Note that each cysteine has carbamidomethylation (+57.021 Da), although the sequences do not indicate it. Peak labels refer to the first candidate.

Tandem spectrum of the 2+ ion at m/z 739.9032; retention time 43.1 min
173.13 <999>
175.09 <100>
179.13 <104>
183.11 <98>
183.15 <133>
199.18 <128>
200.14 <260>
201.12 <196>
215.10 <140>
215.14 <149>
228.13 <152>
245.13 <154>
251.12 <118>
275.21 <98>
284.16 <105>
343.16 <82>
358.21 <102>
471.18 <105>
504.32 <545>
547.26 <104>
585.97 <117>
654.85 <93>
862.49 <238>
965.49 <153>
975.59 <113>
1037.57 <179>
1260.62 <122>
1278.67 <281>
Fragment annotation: 504.32 = y4, 862.49 = y7 +MNL, 975.59 = y8 +L, 1278.67 = y11 +SDT, 201.12 = b2 +SI, 183.11 = b2-H2O, 173.13 = a2, 200.14 = int(NL-CO), 215.14 = int(TL), 228.13 = int(NL), 245.13 = int(PF), 358.21 = int(LPF)
Suggested sequence: SISDTLMNLPFIK
Chance of being right: 0.90
Theoretical neutral mass: 1477.7851 Da
Precursor mass error: +4.6 ppm
Share of listed intensity explained: 64%
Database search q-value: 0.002
Neutral mass: 1477.792 Da
Residues the ladder does not order: S1-I2, S3-T5, M7-L9, P10-K13

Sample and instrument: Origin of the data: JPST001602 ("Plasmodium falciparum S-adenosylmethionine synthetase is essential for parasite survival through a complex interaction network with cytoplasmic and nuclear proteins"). Sample conditions: organism: Plasmodium falciparum; strain: NF54; extract: streptavidin pull-down of biotinylated proteins; method: nanoLC-MS/MS Orbitrap Exploris 480 DDA positive mode. Protease used: trypsin. The spectra were recorded with HCD fragmentation.